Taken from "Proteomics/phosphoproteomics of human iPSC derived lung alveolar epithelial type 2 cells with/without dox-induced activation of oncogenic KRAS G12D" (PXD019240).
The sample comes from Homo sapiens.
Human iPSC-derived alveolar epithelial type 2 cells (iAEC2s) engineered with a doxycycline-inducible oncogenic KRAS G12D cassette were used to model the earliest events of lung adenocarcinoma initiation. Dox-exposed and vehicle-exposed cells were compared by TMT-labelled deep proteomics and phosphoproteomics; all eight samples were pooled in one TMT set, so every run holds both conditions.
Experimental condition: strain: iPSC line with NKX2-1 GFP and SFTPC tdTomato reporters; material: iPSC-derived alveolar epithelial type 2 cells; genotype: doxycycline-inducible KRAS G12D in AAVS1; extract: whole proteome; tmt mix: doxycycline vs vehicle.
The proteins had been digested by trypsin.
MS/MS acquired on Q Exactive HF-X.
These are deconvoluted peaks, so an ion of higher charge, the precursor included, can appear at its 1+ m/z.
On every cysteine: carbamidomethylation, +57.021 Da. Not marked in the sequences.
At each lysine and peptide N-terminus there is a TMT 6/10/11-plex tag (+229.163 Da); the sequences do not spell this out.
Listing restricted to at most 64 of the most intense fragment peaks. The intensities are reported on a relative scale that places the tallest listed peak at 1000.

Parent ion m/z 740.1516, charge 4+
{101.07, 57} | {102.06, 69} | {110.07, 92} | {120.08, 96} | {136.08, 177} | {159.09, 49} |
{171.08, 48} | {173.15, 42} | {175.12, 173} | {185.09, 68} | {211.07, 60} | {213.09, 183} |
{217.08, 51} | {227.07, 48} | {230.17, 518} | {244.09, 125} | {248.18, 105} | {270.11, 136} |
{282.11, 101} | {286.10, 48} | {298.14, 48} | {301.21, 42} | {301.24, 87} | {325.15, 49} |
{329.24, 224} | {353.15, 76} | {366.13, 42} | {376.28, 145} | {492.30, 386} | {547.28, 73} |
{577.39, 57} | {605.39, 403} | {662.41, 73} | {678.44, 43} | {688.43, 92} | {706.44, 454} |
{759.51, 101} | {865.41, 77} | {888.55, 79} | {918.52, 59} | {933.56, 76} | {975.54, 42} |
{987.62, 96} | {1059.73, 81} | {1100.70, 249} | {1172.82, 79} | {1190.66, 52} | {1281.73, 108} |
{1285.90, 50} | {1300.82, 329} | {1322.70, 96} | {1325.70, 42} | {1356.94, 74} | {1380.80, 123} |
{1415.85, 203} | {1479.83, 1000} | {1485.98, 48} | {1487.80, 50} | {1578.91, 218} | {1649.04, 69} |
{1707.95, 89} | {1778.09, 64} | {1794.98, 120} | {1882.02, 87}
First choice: VYLTPDGTSSEYDSILVEINKR [0.99]
Modifications: only the fixed ones | Molecular formula: C126[13C]8H215N29[15N]2O43 | Theoretical neutral mass: 2956.5799 Da | Precursor error: -0.9 ppm | Cleavages seen: 17 of 21 | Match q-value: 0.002 | Protein: Plexin-B2 (PLXNB2, O15031) | Location: 418-439 | Species: Homo sapiens | Precursor neutral mass: 2956.577 Da
Ion assignments: {"imm(E)": 102.06, "imm(Y)": 136.08, "y1": 175.12, "PD-28 internal": 185.09, "PD internal": 213.09, "SE internal": 217.08, "intact tag": 230.17, "PDG internal": 270.11, "a1": 301.24, "b1": 329.24, "YDS internal": 366.13, "b2": 492.30, "a3": 577.39, "b3": 605.39, "a4": 678.44, "b4-18": 688.43, "b4": 706.44, "y4": 759.51, "y5": 888.55, "b6": 918.52, "b7": 975.54, "y6": 987.62, "y7": 1100.70, "y9": 1300.82, "y10": 1415.85, "y11": 1578.91, "y12": 1707.95, "y13": 1794.98, "y14": 1882.02}